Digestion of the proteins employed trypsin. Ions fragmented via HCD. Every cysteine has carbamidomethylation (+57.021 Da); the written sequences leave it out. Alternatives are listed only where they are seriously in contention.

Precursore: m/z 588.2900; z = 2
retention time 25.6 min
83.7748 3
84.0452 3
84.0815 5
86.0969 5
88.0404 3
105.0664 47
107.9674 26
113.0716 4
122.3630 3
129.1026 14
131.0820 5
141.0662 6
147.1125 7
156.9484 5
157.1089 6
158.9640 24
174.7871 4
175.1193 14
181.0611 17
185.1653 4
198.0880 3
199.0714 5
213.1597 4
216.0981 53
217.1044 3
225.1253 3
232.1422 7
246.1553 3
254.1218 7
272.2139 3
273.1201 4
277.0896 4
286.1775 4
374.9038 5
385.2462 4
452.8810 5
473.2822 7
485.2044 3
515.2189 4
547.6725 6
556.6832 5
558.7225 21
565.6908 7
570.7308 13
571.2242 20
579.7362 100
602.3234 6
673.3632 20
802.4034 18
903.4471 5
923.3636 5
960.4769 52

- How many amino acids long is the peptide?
  The peptide has 11 residues.

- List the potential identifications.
  * SQGTEAELNAR (90%)

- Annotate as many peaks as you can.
  84.0452: E-H2O immonium
86.0969: L/I immonium
157.1089: y_1-H2O
175.1193: y_1
198.0880: b_2-H2O
199.0714: b_2-NH3
216.0981: b_2
246.1553: y_2
273.1201: b_3
473.2822: y_4
485.2044: b_5-H2O
602.3234: y_5
673.3632: y_6
802.4034: y_7
903.4471: y_8
960.4769: y_9